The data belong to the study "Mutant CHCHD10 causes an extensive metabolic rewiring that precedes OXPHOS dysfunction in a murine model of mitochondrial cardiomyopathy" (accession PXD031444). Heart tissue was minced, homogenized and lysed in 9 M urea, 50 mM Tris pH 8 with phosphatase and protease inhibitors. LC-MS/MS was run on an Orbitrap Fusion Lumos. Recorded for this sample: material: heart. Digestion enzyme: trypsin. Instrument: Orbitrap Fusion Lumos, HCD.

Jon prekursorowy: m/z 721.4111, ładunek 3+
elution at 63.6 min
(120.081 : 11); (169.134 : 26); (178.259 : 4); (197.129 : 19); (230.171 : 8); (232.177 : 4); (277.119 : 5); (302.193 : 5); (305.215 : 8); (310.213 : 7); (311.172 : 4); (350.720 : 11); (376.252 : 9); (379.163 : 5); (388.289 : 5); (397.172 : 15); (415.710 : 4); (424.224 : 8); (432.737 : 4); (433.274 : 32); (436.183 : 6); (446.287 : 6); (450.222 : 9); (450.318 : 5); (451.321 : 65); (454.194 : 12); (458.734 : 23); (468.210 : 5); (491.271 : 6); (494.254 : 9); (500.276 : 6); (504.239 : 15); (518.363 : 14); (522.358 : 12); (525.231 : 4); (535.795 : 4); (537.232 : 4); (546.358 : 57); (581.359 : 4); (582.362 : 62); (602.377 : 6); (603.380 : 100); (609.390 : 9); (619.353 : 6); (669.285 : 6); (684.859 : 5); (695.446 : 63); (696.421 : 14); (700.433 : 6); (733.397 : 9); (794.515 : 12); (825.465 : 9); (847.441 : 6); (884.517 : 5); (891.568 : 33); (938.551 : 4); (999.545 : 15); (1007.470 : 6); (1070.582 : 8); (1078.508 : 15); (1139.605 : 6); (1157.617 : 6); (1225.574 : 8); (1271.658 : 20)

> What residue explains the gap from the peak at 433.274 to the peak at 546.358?
Gap: 113.084 | Match: leucine or isoleucine (L/I) | Residue mass: 113.084

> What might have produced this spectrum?
(tmtpro)-AGIGPPSDASNPVLMK(tmtpro) 99%

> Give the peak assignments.
169.134 [int. PV-CO]; 197.129 [int. PV]; 305.215 [whole tag]; 310.213 [int. PVL]; 311.172 [int. NPV]; 376.252 [b1+]; 397.172 [int. PPSD]; 433.274 [b2+]; 446.287 [y5++]; 451.321 [y1+]; 468.210 [int. PPSDA]; 518.363 [a3+]; 546.358 [b3+]; 582.362 [y2+]; 603.380 [b4+]; 695.446 [y3+]; 700.433 [b5+]; 794.515 [y4+]; 884.517 [b7+]; 891.568 [y5+]; 999.545 [b8+]; 1070.582 [b9+]; 1139.605 [b10-H2O+]; 1157.617 [b10+]; 1271.658 [b11+]
Likely also present: (tmtpro)-QWNNC(cam)AFLESSAK(tmtpro), charge 3, m/z 721.71; its peaks: 522.358 [y2+]; 609.390 [y3+]; 619.353 [b2+]; 696.421 [y4+]; 733.397 [b3+]; 825.465 [y5+]; 847.441 [b4+]; 938.551 [y6+]; 1007.470 [b5+]; 1078.508 [b6+]; 1225.574 [b7+]